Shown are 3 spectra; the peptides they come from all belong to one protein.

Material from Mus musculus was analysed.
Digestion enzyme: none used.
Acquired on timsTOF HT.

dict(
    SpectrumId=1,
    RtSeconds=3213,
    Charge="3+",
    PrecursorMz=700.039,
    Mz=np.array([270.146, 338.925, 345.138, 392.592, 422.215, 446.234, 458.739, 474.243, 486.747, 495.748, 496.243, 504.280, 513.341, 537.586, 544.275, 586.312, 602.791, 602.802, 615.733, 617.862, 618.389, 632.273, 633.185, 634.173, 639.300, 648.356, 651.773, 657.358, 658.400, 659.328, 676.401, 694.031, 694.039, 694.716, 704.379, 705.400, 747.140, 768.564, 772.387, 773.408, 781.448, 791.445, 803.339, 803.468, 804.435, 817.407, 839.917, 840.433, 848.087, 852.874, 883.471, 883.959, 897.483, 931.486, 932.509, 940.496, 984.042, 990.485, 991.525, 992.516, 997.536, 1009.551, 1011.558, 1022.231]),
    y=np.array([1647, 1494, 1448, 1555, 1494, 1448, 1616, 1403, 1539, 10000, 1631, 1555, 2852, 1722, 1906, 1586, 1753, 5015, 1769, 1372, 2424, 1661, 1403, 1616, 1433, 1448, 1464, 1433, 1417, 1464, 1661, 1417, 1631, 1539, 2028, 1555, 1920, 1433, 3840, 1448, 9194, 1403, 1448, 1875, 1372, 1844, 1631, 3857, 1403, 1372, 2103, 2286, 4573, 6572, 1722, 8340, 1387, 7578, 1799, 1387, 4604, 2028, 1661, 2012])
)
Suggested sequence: TDQKIADFAVDLYKAISLS
How sure: 0.99
Peak identities: 345.138: b3; 486.747: b9-H2O++; 495.748: b9++; 586.312: b5; 602.791: b11++; 618.389: y6; 657.358: b6; 659.328: b12++; 694.039: p-H2O+++; 772.387: b7; 781.448: y7; 804.435: y15-H2O++; 840.433: b15++; 931.486: b17-H2O++; 932.509: y17-H2O++; 940.496: b17++; 990.485: b9; 992.516: y9-NH3; 1009.551: y9

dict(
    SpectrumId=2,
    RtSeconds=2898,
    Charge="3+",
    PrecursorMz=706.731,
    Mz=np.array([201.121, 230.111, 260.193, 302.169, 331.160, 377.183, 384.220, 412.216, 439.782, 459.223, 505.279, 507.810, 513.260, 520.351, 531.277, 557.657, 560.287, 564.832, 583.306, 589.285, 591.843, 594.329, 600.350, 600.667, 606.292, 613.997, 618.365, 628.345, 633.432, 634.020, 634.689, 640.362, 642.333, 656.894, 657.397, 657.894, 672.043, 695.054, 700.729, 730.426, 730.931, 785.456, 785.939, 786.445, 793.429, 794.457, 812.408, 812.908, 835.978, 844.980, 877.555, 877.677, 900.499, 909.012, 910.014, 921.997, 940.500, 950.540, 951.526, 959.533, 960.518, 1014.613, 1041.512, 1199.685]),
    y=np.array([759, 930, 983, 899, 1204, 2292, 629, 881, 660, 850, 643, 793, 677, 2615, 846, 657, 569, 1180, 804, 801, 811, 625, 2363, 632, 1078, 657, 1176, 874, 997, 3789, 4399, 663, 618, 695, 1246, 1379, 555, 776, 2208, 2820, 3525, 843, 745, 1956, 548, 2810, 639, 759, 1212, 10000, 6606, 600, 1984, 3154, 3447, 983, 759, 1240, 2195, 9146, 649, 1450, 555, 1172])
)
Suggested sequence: SLTQTQFLANHPFLFILK
How sure: 0.99
Peak identities: 201.121: b2; 260.193: y2; 302.169: b3; 331.160: TQT internal; 377.183: TQF internal; 412.216: b4-H2O; 459.223: TQTQ internal; 505.279: PFLF internal; 507.810: y8++; 513.260: b5-H2O; 520.351: y4; 531.277: b5; 564.832: y9++; 591.843: y10-NH3++; 600.350: y10++; 618.365: PFLFI internal; 633.432: y5; 656.894: y11++; 700.729: p-H2O+++; 730.426: y12++; 730.931: y12++ 13C; 785.939: y13-NH3++; 794.457: y13++; 835.978: y14-H2O++; 844.980: y14++; 877.555: y7; 900.499: y15-NH3++; 909.012: y15++; 959.533: y16++; 1014.613: y8; 1199.685: y10

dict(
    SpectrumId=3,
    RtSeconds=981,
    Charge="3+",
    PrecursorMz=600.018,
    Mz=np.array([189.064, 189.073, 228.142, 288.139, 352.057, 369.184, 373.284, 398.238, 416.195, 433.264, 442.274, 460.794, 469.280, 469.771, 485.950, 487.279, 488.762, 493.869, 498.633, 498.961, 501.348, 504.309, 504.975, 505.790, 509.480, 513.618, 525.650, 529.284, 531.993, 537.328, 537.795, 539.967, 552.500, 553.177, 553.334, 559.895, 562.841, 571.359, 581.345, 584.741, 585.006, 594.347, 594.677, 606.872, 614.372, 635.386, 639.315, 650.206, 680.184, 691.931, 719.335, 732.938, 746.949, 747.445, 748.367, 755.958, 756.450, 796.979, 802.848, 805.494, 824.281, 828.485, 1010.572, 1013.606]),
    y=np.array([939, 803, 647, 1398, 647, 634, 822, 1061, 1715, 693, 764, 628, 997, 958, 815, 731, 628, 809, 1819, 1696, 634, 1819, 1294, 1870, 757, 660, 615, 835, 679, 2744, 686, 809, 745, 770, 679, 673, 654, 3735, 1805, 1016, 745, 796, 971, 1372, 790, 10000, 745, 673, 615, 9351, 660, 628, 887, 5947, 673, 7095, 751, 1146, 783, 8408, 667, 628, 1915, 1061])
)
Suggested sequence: GMVQLGAKGKAQQQILK
How sure: 0.99
Peak identities: 189.073: b2; 288.139: b3; 373.284: y3; 398.238: VQLG internal; 416.195: b4; 501.348: y4; 504.309: y14+++; 529.284: b5; 537.328: y15+++; 562.841: y10-NH3++; 571.359: y10++; 594.347: p-NH3+++; 594.677: p-NH3+++ 13C; 606.872: y11++; 635.386: y12++; 691.931: y13++; 747.445: y14-NH3++; 755.958: y14++; 796.979: y15-NH3++; 805.494: y15++; 828.485: y7; 1013.606: y9

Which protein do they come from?
Serpin I2 (Serpini2, Q9JK88).

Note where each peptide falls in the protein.
TDQKIADFAVDLYKAISLS (22-40), GMVQLGAKGKAQQQILK (57-73), SLTQTQFLANHPFLFILK (359-376).

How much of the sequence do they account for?
A total of 54 of 405 residues (13%).